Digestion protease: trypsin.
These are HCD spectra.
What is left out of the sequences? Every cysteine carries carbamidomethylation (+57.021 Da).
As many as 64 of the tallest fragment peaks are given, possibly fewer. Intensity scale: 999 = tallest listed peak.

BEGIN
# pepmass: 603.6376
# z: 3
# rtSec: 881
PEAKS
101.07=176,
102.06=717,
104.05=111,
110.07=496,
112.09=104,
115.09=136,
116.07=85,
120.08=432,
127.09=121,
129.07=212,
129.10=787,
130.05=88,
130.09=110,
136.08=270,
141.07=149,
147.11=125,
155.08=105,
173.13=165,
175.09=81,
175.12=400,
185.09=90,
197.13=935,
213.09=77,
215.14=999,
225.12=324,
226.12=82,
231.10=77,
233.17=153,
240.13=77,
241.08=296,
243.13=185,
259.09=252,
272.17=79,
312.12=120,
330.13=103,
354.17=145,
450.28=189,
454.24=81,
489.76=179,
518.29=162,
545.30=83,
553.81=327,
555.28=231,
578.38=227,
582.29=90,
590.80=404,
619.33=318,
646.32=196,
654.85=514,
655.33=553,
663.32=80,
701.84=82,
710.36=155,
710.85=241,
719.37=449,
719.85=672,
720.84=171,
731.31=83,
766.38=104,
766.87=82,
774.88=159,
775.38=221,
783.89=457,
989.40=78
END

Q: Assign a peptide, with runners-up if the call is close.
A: {"ELEEAMAGERDKFRK": "firm"}

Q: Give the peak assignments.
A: 101.07 is internal-AG-CO | 102.06 is a_1 | 104.05 is immonium M | 112.09 is immonium R-NH3 | 120.08 is immonium F | 129.07 is internal-AG | 129.10 is y_1-H2O | 130.09 is y_1-NH3 | 147.11 is y_1 | 215.14 is a_2 | 225.12 is b_2-H2O | 231.10 is internal-EE-CO | 241.08 is internal-EE-H2O | 243.13 is b_2 | 259.09 is internal-EE | 312.12 is internal-EEA-H2O | 330.13 is internal-EEA | 354.17 is b_3-H2O | 450.28 is y_3 | 518.29 is y_8++ | 553.81 is y_9++ | 578.38 is y_4 | 619.33 is y_10++ | 654.85 is y_11++ | 710.36 is y_12-H2O++ | 710.85 is y_12-NH3++ | 719.37 is y_12++ | 774.88 is y_13-H2O++ | 775.38 is y_13-NH3++ | 783.89 is y_13++

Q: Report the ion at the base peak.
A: The peak at m/z 215.14 is a_2: the first 2 residues (EL), charge 1+, minus CO.

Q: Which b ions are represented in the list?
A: b2.

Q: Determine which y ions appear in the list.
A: y1, y3, y4, y8, y9, y10, y11, y12 and y13.

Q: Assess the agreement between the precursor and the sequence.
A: The computed m/z is 603.6368; the error is therefore +1.3 ppm.